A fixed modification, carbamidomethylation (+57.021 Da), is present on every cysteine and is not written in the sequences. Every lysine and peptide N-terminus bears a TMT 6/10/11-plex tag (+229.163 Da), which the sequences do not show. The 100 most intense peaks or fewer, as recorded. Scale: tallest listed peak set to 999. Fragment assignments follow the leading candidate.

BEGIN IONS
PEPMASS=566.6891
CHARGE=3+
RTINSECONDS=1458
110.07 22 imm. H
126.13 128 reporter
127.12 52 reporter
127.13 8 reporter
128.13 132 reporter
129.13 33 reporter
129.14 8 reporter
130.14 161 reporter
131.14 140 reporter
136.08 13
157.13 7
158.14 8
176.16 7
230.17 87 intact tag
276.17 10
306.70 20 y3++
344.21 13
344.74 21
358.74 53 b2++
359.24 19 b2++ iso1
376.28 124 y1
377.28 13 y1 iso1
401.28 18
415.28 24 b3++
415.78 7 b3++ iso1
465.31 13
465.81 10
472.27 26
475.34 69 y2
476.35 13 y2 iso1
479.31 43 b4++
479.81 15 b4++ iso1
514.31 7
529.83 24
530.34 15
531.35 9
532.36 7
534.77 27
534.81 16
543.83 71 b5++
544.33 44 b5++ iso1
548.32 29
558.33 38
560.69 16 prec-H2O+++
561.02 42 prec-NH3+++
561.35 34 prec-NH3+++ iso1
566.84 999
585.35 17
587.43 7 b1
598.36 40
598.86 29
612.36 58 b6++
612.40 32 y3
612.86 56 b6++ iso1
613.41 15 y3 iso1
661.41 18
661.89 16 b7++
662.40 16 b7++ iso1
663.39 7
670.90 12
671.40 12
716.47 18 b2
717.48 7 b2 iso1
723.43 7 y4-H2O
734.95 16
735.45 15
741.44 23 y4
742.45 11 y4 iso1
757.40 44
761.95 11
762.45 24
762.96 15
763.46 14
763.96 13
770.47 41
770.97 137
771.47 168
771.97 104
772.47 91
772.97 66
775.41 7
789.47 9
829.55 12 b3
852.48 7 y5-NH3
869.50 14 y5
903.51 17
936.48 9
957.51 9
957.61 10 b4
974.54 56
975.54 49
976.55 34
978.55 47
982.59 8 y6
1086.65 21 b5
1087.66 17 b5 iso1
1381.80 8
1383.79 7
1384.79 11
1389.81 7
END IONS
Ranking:
- KEIQEHVK	confident, 99%
Modified residues: only the fixed ones
Theoretical neutral mass: 1697.0444 Da
Error: +0.6 ppm
Share of listed intensity explained: 41%
Bond coverage: 7 of 7
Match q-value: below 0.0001
Protein's organism: Felis catus
Order taken from the database: none

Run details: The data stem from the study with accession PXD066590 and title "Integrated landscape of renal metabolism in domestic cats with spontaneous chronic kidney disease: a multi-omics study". The material is from Felis catus. Conditions of this sample: material: kidney cortex. Peptides were generated by digestion with trypsin. Run on Orbitrap Fusion Lumos.